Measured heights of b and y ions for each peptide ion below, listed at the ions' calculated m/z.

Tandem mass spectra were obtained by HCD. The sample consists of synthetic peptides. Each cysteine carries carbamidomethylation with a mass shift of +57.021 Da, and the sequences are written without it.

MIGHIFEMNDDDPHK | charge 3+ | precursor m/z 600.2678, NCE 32
147.113; 201 (y1)
191.116; 69 (y3^2+)
245.132; 77 (b2)
284.172; 145 (y2)
302.153; 20 (b3)
306.143; 41 (y5^2+)
363.656; 41 (y6^2+)
381.224; 999 (y3)
414.707; 67 (b7^2+)
420.678; 44 (y7^2+)
439.212; 273 (b4)
496.251; 86 (y4)
552.296; 240 (b5)
611.278; 196 (y5)
624.253; 22 (y10^2+)
680.796; 25 (y11^2+)
699.365; 139 (b6)
726.305; 272 (y6)
749.325; 50 (y12^2+)
777.836; 130 (y13^2+)
828.407; 498 (b7)
834.378; 61 (y14^2+)
840.348; 411 (y7)
959.448; 123 (b8)
971.389; 136 (y8)
1100.431; 74 (y9)
1247.500; 91 (y10)
1360.584; 48 (y11)

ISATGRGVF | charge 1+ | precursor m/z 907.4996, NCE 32
478.277; 161 (y4)
535.299; 132 (y5)
586.331; 999 (b6)
636.346; 133 (y6)
643.352; 245 (b7)
707.383; 231 (y7)
742.421; 582 (b8)

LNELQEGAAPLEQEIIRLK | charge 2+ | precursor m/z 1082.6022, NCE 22
357.177; 149 (b3)
416.298; 206 (y3)
470.261; 125 (b4)
529.382; 157 (y4)
598.320; 146 (b5)
642.466; 134 (y5)
719.425; 157 (y13^2+)
727.362; 219 (b6)
784.384; 116 (b7)
847.975; 137 (y15^2+)
904.517; 272 (y16^2+)
926.458; 414 (b9)
953.007; 152 (b17^2+)
1009.549; 209 (b18^2+)
1028.610; 122 (y8)
1238.747; 999 (y10)
1309.784; 428 (y11)
1437.842; 321 (y13)
1566.885; 236 (y14)

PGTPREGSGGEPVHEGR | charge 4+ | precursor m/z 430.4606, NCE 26
155.081; 120 (b2)
175.119; 23 (y1)
232.140; 92 (y2)
249.625; 427 (y4^2+)
256.129; 90 (b3)
299.159; 8 (y5^2+)
319.666; 9 (b6^2+)
347.685; 444 (y6^2+)
361.183; 223 (y3)
391.693; 5 (b8^2+)
412.206; 15 (y7^2+)
420.204; 19 (b9^2+)
440.717; 13 (y8^2+)
448.715; 64 (b10^2+)
453.553; 39 (b14^3+)
469.228; 24 (y9^2+)
488.571; 313 (y14^3+)
496.567; 21 (b15^3+)
498.242; 554 (y4)
512.744; 17 (y10^2+)
513.236; 654 (b11^2+)
522.254; 234 (y15^3+)
541.255; 999 (y11^2+)
541.261; 999 (y16^3+)
561.762; 169 (b12^2+)
597.310; 115 (y5)
605.776; 6 (y12^2+)
611.297; 51 (b13^2+)
694.363; 165 (y6)
732.353; 62 (y14^2+)
896.422; 9 (b10)
1025.465; 59 (b11)

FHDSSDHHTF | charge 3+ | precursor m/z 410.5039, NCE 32
166.086; 851 (y1)
267.134; 311 (y2)
271.130; 57 (y4^2+)
285.135; 999 (b2)
372.159; 72 (y6^2+)
400.162; 293 (b3)
404.193; 184 (y3)
413.659; 35 (b7^2+)
415.675; 44 (y7^2+)
473.188; 110 (y8^2+)
482.189; 81 (b8^2+)
487.194; 64 (b4)
532.713; 227 (b9^2+)
541.252; 99 (y4)
541.718; 79 (y9^2+)
574.226; 39 (b5)
656.279; 33 (y5)
689.253; 244 (b6)
743.311; 54 (y6)
826.311; 333 (b7)
830.343; 46 (y7)
945.370; 62 (y8)

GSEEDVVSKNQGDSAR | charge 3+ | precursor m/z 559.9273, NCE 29
145.061; 181 (b2)
175.119; 59 (y1)
246.156; 23 (y2)
274.103; 76 (b3)
317.151; 5 (y6^2+)
333.188; 253 (y3)
374.173; 22 (y7^2+)
403.146; 52 (b4)
438.220; 275 (y8^2+)
448.215; 76 (y4)
481.736; 804 (y9^2+)
505.237; 431 (y5)
518.173; 74 (b5)
531.270; 999 (y10^2+)
580.805; 429 (y11^2+)
587.273; 11 (b11^2+)
617.241; 77 (b6)
633.295; 222 (y6)
638.318; 816 (y12^2+)
702.839; 705 (y13^2+)
716.310; 24 (b7)
747.338; 506 (y7)
767.361; 332 (y14^2+)
803.342; 14 (b8)
875.433; 96 (y8)
931.437; 4 (b9)
962.465; 297 (y9)
1045.480; 17 (b10)
1061.533; 93 (y10)
1160.602; 5 (y11)

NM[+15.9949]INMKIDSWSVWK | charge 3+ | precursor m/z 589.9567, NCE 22
147.113; 420 (y1)
260.150; 229 (y4^2+)
262.086; 518 (b2)
333.192; 93 (y2)
353.190; 17 (y5^2+)
374.678; 41 (b6^2+)
375.170; 84 (b3)
396.706; 37 (y6^2+)
431.220; 50 (b7^2+)
432.261; 23 (y3)
454.219; 33 (y7^2+)
488.733; 99 (b8^2+)
510.761; 33 (y8^2+)
519.293; 171 (y4)
574.809; 84 (y9^2+)
620.253; 61 (b5)
625.289; 15 (b10^2+)
640.329; 93 (y10^2+)
668.805; 32 (b11^2+)
697.350; 519 (y11^2+)
705.372; 110 (y5)
718.339; 42 (b12^2+)
748.348; 52 (b6)
753.892; 999 (y12^2+)
792.404; 137 (y6)
811.379; 15 (b13^2+)
827.410; 96 (y13^2+)
907.431; 159 (y7)
976.459; 16 (b8)
1020.515; 57 (y8)

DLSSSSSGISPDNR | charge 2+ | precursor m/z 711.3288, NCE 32
175.119; 106 (y1)
229.118; 479 (b2)
289.162; 700 (y2)
316.150; 219 (b3)
403.182; 44 (b4)
404.189; 41 (y3)
423.209; 6 (y8^2+)
490.214; 27 (b5)
501.242; 552 (y4)
577.246; 13 (b6)
588.274; 999 (y5)
597.273; 8 (y12^2+)
664.278; 8 (b7)
701.358; 182 (y6)
721.300; 32 (b8)
758.379; 474 (y7)
834.384; 8 (b9)
845.411; 437 (y8)
932.443; 410 (y9)
1019.475; 320 (y10)
1106.507; 242 (y11)
1193.539; 208 (y12)

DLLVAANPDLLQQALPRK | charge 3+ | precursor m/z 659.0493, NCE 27
147.113; 3 (y1)
229.118; 534 (b2)
303.214; 6 (y2)
342.202; 440 (b3)
400.267; 149 (y3)
441.271; 100 (b4)
512.308; 31 (b5)
513.351; 39 (y4)
533.840; 11 (y9^2+)
583.345; 28 (b6)
584.388; 25 (y5)
591.354; 7 (y10^2+)
639.880; 265 (y11^2+)
696.902; 187 (y12^2+)
712.446; 36 (y6)
732.420; 314 (y13^2+)
767.939; 999 (y14^2+)
794.441; 8 (b8)
817.473; 747 (y15^2+)
840.505; 48 (y7)
874.015; 217 (y16^2+)
953.589; 33 (y8)
1066.673; 17 (y9)
1181.700; 8 (y10)
1278.753; 63 (y11)
1392.796; 6 (y12)
1463.833; 4 (y13)
1534.870; 2 (y14)

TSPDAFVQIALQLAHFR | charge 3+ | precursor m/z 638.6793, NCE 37
175.119; 306 (y1)
189.087; 363 (b2)
230.127; 56 (y3^2+)
265.645; 50 (y4^2+)
322.187; 342 (y2)
386.217; 117 (y6^2+)
442.759; 56 (y7^2+)
459.246; 406 (y3)
478.277; 34 (y8^2+)
530.283; 914 (y4)
534.819; 22 (y9^2+)
598.849; 28 (y10^2+)
643.367; 779 (y5)
648.383; 62 (y11^2+)
771.426; 827 (y6)
814.949; 26 (y14^2+)
846.399; 22 (b8)
884.510; 675 (y7)
955.547; 999 (y8)
1068.631; 507 (y9)
1196.690; 442 (y10)
1295.758; 158 (y11)
1442.827; 45 (y12)

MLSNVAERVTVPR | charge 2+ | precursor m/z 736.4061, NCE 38
175.119; 999 (y1)
245.132; 356 (b2)
272.172; 294 (y2)
332.164; 61 (b3)
364.232; 172 (y6^2+)
371.240; 49 (y3)
446.207; 57 (b4)
451.232; 117 (b8^2+)
472.288; 106 (y4)
513.806; 46 (y9^2+)
545.275; 51 (b5)
570.828; 34 (y10^2+)
571.356; 154 (y5)
614.344; 57 (y11^2+)
670.886; 52 (y12^2+)
1101.572; 106 (b10)
1200.641; 108 (b11)

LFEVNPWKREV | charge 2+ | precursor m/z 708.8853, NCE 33
261.160; 999 (b2)
390.202; 643 (b3)
578.809; 189 (y9^2+)
652.343; 168 (y10^2+)
814.457; 981 (y6)
928.500; 623 (y7)
1027.568; 355 (y8)
1156.611; 515 (y9)